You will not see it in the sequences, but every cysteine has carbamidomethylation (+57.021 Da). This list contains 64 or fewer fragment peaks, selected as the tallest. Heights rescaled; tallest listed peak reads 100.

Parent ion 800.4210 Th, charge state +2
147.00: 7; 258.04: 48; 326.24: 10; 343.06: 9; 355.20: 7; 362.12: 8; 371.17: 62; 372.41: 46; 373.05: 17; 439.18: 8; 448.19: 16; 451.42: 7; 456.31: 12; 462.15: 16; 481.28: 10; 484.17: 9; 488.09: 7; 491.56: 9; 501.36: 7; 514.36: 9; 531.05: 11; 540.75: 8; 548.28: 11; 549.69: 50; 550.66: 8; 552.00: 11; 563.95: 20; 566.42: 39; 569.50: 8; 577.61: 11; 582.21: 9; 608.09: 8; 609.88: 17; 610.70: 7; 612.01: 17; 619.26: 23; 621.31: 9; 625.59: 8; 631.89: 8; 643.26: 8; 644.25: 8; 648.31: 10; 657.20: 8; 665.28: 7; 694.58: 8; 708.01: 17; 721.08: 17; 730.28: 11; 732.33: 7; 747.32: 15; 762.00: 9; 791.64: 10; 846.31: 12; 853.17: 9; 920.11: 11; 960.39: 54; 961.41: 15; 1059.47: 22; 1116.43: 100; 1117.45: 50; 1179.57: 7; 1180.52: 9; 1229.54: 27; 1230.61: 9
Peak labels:
m/z 147.00: y1 +K
m/z 362.12: y3 +SQ
m/z 548.28: y5 +GE
m/z 619.26: y6 +A
m/z 747.32: y7 +Q
m/z 846.31: y8 +V
m/z 960.39: y9 +N
m/z 1059.47: y10 +V
m/z 1116.43: y11 +G
m/z 1229.54: y12 +I
m/z 258.04: b3 +GAE
m/z 371.17: b4 +L
m/z 484.17: b5 +I
m/z 730.28: y7-NH3
m/z 549.69: y11-H2O++
m/z 343.06: a4
m/z 456.31: a5
m/z 791.64: parent-H2O++
m/z 961.41: y9 13C
m/z 1117.45: y11 13C
m/z 1230.61: y12 13C
Suggested sequence: GAELIGVNVQAGESQK (confident)
Formula: C67H114N20O25; Precursor error: +0.7 ppm; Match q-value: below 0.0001; Protein match: Antioxidant, AhpC/TSA family (HMPREF0389_01080, D6GQV4); Residues: 104-119; Protein's organism: Filifactor alocis; Neutral mass: 1598.827 Da

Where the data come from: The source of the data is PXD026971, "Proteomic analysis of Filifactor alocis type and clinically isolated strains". In terms of species, the sample is from Filifactor alocis. Conditions of this sample: material: cells; medium: fastidious anaerobe agar; time: 3 days; extract: tryptic digest (PreOmics iST). Enzyme used for proteolysis: trypsin. MS instrument: Orbitrap Fusion | fragmentation: HCD. MS2 resolution: low (0.5 m/z tolerance).